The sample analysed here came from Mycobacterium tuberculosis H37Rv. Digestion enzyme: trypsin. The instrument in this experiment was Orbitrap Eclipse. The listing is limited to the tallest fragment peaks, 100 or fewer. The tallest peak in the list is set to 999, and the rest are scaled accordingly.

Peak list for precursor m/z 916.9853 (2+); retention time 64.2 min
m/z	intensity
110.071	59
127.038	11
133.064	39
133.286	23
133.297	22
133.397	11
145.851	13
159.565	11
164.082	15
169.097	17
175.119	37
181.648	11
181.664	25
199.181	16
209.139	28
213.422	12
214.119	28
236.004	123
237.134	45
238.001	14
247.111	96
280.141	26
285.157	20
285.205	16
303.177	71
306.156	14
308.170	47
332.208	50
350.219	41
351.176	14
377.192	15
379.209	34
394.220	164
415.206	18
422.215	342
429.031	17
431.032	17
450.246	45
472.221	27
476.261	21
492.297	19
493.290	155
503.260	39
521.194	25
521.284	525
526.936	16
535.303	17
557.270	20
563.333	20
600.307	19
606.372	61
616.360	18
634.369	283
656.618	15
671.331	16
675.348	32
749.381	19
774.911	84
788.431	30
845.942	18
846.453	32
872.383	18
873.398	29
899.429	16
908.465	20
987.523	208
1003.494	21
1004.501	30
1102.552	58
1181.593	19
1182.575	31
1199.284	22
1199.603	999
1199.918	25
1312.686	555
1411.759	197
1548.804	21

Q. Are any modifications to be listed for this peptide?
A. No modifications to list.

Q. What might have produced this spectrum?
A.
1. AAAAHVLPDAQLTAAEQR, probability 99%

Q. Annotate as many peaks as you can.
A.
- imm. H, 110.071
- y1, 175.119
- int. HV-CO, 209.139
- b3, 214.119
- int. HV, 237.134
- int. AAH, 280.141
- b4, 285.157
- y2, 303.177
- int. AHV, 308.170
- int. HVL, 350.219
- int. AAAH, 351.176
- int. AAHV, 379.209
- a5, 394.220
- b5, 422.215
- b10-H2O++, 450.246
- a6, 493.290
- y4, 503.260
- b6, 521.284
- y5-NH3, 557.270
- y11++, 600.307
- a7, 606.372
- b7-H2O, 616.360
- b7, 634.369
- y6, 675.348
- y14++, 774.911
- y7, 788.431
- y16++, 845.942
- b9, 846.453
- prec-NH3++, 908.465
- y9, 987.523
- y10, 1102.552
- y11-H2O, 1181.593
- y11-NH3, 1182.575
- y11, 1199.603
- y12, 1312.686
- y13, 1411.759
- y14, 1548.804